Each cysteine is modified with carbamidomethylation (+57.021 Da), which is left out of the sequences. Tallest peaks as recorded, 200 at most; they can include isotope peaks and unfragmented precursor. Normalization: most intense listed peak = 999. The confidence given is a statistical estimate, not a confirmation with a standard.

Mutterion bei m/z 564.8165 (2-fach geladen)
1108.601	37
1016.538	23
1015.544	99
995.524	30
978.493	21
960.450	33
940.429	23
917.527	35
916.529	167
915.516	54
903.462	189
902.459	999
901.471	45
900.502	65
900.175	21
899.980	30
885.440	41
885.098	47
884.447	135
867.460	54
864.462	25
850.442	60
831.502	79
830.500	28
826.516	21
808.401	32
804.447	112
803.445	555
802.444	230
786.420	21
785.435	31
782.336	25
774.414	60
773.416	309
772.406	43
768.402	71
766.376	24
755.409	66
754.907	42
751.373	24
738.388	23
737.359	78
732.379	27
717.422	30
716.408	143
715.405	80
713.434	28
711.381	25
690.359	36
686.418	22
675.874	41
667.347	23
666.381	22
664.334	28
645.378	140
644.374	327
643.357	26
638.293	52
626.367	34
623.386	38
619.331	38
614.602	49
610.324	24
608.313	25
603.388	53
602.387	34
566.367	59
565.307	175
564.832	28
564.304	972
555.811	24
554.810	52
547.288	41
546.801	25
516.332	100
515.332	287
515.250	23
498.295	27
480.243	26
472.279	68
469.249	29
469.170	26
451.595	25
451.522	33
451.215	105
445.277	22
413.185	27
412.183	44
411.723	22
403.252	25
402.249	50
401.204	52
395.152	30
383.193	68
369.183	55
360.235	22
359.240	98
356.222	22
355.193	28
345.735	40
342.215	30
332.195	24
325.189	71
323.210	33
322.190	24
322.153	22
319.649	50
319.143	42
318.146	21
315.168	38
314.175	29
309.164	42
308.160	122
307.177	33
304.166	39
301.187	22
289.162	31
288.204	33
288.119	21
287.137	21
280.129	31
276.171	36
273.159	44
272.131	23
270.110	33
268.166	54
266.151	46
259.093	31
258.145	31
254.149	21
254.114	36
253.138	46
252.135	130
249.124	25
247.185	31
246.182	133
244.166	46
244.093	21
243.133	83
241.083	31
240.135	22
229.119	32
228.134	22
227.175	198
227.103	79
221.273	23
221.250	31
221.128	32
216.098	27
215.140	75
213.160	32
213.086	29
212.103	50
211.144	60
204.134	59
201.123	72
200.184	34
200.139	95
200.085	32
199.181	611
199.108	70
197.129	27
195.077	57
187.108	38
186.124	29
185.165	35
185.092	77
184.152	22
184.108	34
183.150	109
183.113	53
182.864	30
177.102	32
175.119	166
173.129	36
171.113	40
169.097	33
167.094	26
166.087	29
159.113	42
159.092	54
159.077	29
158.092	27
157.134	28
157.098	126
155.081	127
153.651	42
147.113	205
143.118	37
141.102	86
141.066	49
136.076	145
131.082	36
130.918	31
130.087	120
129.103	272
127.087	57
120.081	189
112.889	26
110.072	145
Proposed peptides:
  LIEEEGVALR	99%
Calculated monoisotopic mass: 1127.6186 Da
Mass error: -0.2 ppm
Backbone bonds with an ion: 8 of 9
Source protein: Peroxiredoxin TSA1 (TSA1, P34760)
Location: 115-124
Order not shown by the fragments: G6-V7
Marked peaks:
mz,ion
158.092,y1-NH3
175.119,y1
199.181,a2
200.184,a2 iso1
227.175,b2
228.134,internal GVA
288.204,y2
314.175,y6-NH3++
342.215,y3-NH3
356.222,b3
359.240,y3
515.332,y5
516.332,y5 iso1
626.367,y6-H2O
644.374,y6
645.378,y6 iso1
755.409,y7-H2O
773.416,y7
774.414,y7 iso1
884.447,y8-H2O
902.459,y8
903.462,y8 iso1
1015.544,y9

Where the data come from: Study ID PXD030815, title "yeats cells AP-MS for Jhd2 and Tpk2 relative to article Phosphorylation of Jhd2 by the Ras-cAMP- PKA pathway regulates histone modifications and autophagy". Sample from Saccharomyces cerevisiae. Sample conditions: material: affinity-purified protein complexes from cell lysate; medium: YPD rich medium; time: grown to OD600 1.0; extract: anti-FLAG or IgG bead affinity purification, on-bead trypsin digest. Protein cleavage by trypsin. Instrument: Q Exactive HF; fragmentation: HCD.